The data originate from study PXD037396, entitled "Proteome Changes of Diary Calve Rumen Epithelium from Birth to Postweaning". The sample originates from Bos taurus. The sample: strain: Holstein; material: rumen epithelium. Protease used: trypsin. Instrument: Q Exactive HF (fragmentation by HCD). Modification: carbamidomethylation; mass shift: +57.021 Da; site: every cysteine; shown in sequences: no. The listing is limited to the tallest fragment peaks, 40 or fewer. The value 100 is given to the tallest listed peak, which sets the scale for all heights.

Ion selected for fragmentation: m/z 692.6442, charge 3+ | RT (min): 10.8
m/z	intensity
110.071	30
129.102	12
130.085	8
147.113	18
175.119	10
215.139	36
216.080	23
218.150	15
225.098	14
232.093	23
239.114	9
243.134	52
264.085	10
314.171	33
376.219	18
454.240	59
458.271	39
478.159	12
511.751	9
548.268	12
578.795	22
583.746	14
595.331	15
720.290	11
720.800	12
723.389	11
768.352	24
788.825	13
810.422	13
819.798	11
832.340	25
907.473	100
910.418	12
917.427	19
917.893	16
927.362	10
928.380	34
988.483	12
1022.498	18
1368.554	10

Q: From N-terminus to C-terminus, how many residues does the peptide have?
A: Number of residues: 20.

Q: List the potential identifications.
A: LEAVSHASDTHCGYGDSAAK - secure

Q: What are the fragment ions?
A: immonium H = 110.071; y1-H2O = 129.102; y1-NH3 = 130.085; y1 = 147.113; a2 = 215.139; y2 = 218.150; internal SH = 225.098; internal TH = 239.114; b2 = 243.134; b3 = 314.171; y4 = 376.219; y6 = 548.268; y11++ = 583.746; y14++ = 720.290; y8 = 768.352; y15++ = 788.825; y16++ = 832.340; b9 = 910.418; y9 = 928.380; y13 = 1368.554

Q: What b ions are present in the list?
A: b2, b3 and b9.

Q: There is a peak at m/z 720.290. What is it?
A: m/z 720.290 is assigned as y14++, that is, the last 14 residues (ASDTHCGYGDSAAK), charge 2+.